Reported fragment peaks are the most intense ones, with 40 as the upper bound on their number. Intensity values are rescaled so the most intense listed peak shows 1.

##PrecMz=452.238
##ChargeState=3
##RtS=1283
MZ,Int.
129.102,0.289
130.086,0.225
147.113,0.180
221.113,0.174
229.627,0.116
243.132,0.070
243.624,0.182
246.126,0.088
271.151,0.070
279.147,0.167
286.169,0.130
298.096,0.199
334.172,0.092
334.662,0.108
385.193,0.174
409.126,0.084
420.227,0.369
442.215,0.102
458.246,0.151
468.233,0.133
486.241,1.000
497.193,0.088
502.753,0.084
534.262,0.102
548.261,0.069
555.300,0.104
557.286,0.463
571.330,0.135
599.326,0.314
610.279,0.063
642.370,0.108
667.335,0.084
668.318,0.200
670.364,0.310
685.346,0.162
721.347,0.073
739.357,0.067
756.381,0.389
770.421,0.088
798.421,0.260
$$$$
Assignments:
m/z 147.113: y1
m/z 420.227: y3
m/z 557.286: y4
m/z 279.147: y4^2+
m/z 685.346: y5
m/z 756.381: y6
m/z 271.151: b2
m/z 385.193: b3
m/z 486.241: b4
m/z 243.624: b4^2+
m/z 599.326: b5
m/z 670.364: b6
m/z 798.421: b7
m/z 548.261: b9^2+
m/z 129.102: y1-18
m/z 130.086: y1-17
m/z 668.318: y5-17
m/z 334.662: y5-17^2+
m/z 739.357: y6-17
m/z 468.233: b4-18
m/z 458.246: a4
m/z 571.330: a5
m/z 642.370: a6
m/z 770.421: a7
m/z 298.096: int HC(cam)
m/z 497.193: int AQHC(cam)
Assignment: NRNTLAQHC(cam)LK
How sure: confident
Mods: carbamidomethylation on C9 | Formula: C55H95N21O17S | Monoisotopic mass: 1353.6936 Da | Bonds covered: 9 of 10 | Protein: Zinc finger protein 77-like (LOC113497930, A0A7E5VZM4) | Precursor neutral mass: 1353.692 Da | Residues whose order the peaks leave open: N1-R2

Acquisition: Organism: Trichoplusia ni. Human UBR4/KCMF1/CALM1 E4 ubiquitin ligase complexes (wild type and deletions of the KCMF1 ZZ-DZB domain, the UBR4 BS2 domain or the UBR4 UBL domain) were purified from insect cells. LC-MS identified insect proteins that copurify with the complexes, looking for proteins lost on domain deletion. Digests with three proteases were used to map the native N-termini of the copurified proteins. Each run is a combined search result covering several complex variants. Protein cleavage by trypsin. The mass spectrometer used was Orbitrap Exploris 480, with HCD as the fragmentation method.